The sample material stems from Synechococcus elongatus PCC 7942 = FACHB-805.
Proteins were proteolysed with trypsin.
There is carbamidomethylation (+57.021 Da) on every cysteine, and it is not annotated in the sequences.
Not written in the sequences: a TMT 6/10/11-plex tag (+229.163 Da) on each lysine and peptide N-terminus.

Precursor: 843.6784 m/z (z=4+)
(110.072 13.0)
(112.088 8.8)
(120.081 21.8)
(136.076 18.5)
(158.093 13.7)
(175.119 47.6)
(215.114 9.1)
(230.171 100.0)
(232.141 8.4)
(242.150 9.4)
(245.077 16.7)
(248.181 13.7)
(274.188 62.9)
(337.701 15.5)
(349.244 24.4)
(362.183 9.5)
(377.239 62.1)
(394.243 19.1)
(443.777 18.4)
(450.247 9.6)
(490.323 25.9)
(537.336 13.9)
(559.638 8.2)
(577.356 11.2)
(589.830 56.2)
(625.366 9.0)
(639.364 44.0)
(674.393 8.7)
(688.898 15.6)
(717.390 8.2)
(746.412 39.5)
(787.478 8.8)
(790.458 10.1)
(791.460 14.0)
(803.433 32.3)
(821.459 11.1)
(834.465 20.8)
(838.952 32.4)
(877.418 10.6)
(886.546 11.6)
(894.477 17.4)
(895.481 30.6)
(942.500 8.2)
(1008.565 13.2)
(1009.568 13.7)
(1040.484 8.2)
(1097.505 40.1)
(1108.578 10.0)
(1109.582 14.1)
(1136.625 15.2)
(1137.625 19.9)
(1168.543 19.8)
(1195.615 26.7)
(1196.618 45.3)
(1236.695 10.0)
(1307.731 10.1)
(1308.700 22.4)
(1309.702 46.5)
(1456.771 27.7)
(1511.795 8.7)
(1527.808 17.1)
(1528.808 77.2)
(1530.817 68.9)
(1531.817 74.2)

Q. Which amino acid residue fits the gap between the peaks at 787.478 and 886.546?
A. A gap of 99.068 fits valine (V), residue mass 99.068.

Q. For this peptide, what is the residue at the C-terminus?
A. Residue: arginine (R).

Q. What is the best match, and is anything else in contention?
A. GLHHLVYEVVDNAVDEALAGYCNTIDVR - very high, 99%

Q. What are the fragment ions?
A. 230.171 (cleaved tag), 274.188 (y2), 589.830 (b8^2), 175.119 (y1), 639.364 (b9^2), 1097.505 (y9), 746.412 (b11^2), 838.952 (b13^2), 803.433 (b12^2), 1168.543 (y10), 394.243 (b5^2), 136.076 (imm Y), 443.777 (b6^2), 688.898 (b10^2), 337.701 (b4^2), 537.336 (b3), 158.093 (y1-NH3), 110.072 (imm H), 886.546 (b6), 877.418 (y7), 242.150 (int. LAG), 787.478 (b5), 112.088 (imm R-NH3), 674.393 (b4), 559.638 (b13^3), 717.390 (y6), 1040.484 (y8)

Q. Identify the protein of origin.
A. DNA gyrase subunit B (SEB0035, Q8GIT7), residues 34 to 61 (other genes whose proteins hold it: 1).

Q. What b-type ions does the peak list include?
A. b3, b4, b5, b6, b8, b9, b10, b11, b12 and b13.